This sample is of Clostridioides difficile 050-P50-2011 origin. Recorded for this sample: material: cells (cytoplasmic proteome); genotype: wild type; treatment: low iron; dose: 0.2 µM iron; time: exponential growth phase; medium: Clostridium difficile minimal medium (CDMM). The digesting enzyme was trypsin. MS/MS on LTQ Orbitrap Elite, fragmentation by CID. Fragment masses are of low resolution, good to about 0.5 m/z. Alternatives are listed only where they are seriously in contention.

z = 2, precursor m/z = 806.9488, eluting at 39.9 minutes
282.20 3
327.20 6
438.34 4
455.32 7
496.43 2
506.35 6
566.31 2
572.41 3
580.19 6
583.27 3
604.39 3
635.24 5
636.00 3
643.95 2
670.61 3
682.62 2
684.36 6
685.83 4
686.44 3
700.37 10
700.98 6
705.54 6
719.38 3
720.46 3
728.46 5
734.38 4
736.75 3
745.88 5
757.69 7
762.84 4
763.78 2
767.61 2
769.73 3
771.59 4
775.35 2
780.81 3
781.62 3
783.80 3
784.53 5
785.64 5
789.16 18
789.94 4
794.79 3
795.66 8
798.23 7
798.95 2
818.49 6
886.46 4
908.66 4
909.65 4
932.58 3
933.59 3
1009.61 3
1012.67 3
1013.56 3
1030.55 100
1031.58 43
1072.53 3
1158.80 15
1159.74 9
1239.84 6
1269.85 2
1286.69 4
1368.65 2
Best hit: VNLQKPDITTEQVK (prob. 99%)
Modifications: none
Molecular formula: C70H121N19O24
Matched intensity: 58%
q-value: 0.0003
Stretches of unproven order: V1-N2, T10-E11, Q12-K14
Assigned peaks: 327.20 = b3 | 438.34 = b4-NH3 | 455.32 = b4 | 566.31 = b5-NH3 | 604.39 = y5 | 700.37 = y12++ | 705.54 = y6 | 795.66 = b7 | 818.49 = y7 | 908.66 = b8 | 933.59 = y8 | 1009.61 = b9 | 1012.67 = y9-H2O | 1030.55 = y9 | 1031.58 = y9 isotope | 1158.80 = y10 | 1159.74 = y10 isotope | 1239.84 = b11 | 1269.85 = y11-NH3 | 1286.69 = y11